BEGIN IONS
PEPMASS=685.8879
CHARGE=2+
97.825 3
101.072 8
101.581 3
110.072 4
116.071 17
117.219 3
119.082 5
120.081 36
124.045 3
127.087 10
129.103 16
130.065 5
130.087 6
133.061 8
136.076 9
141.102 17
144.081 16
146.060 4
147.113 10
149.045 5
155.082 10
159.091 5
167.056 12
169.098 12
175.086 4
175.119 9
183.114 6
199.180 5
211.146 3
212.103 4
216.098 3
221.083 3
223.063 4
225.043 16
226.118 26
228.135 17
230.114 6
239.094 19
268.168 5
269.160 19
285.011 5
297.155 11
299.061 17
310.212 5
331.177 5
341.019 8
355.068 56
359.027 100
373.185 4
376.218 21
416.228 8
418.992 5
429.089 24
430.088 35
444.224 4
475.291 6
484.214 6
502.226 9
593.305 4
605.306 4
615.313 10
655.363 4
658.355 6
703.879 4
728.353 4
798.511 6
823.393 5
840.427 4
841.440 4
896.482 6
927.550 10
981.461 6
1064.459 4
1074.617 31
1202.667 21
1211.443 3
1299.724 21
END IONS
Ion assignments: {"147.113": "y1 +K", "376.218": "y3 +TQ", "475.291": "y4 +V", "798.511": "y7 +IPL", "927.550": "y8 +E", "1074.617": "y9 +F", "1202.667": "y11 +GA", "1299.724": "y12 +P", "169.098": "b2 +AP", "226.118": "b3 +G", "297.155": "b4 +A", "444.224": "b5 +F", "896.482": "b9", "129.103": "y1-18", "130.087": "y1-17", "141.102": "a2", "269.160": "a4", "416.228": "a5", "310.212": "PLV internal", "373.185": "PGAF internal", "502.226": "PGAFE internal", "615.313": "PGAFEI internal", "101.072": "Imm-Q", "120.081": "Imm-F"}
Top hit: APGAFEIPLVTQK - secure, 99%
Mods: none
Calculated mass: 1369.7606 Da
Mass error: +0.5 ppm
Matched intensity: 37%
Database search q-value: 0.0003
Protein: 6,7-dimethyl-8-ribityllumazine synthase (ribH, Q9HWX5)
Protein positions: 55-67
Residues whose order the peaks leave open: I7-L9, T11-Q12

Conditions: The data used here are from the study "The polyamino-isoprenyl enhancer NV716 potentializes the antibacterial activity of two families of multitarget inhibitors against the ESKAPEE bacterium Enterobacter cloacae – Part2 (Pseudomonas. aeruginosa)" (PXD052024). Sample species: Pseudomonas aeruginosa BWHPSA046. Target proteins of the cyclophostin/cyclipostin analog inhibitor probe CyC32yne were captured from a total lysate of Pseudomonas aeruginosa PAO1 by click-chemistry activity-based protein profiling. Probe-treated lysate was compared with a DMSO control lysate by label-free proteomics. Experimental condition: strain: PAO1; material: total cell lysate; extract: streptavidin enrichment of desthiobiotin-clicked proteins. Peptides were produced with trypsin as the protease. What were the spectra measured on? Q Exactive Plus. The software merged each recognised isotope cluster into one peak at charge 1.